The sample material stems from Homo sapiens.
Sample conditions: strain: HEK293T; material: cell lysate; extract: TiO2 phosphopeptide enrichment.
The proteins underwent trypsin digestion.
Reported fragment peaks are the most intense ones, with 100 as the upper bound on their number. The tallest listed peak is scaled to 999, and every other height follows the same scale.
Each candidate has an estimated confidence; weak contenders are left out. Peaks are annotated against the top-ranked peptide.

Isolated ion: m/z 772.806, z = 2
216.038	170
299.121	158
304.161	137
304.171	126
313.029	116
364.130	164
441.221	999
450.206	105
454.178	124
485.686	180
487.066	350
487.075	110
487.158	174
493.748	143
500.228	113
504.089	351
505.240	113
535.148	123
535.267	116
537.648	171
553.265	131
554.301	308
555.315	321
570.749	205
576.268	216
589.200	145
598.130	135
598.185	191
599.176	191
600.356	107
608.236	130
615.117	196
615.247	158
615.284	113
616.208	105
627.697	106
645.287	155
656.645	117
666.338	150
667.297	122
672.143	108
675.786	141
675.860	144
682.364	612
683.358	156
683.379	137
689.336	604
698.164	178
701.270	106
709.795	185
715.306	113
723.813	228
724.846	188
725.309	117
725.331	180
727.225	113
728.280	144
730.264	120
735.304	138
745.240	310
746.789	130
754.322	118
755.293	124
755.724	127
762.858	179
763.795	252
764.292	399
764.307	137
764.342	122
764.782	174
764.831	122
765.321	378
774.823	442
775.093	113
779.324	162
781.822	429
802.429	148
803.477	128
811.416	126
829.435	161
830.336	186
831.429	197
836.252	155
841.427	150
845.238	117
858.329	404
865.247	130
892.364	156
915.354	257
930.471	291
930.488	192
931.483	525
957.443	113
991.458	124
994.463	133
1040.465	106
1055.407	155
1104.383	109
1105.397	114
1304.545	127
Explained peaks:
304.161 y2 +ER
441.221 y3 +H
554.301 y4 +I
682.364 y5 +Q
829.435 y6 +F
930.471 y7 +T
487.066 b2 +Y[Phospho]Y[Phospho]
615.117 b3 +Q
1104.383 b7
811.416 y6-18
698.164 b4-18
845.238 b5-18
216.038 a1
723.813 prec-98^2
763.795 prec-18^2
764.292 prec-17^2
505.240 int. QTFQ
ID: Y[Phospho]Y[Phospho]QTFQIHER (0.99)
Share of listed intensity explained: 25%; Backbone bonds with an ion: 7 of 9; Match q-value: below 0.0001; Taxon: Homo sapiens; Neutral mass: 1543.597 Da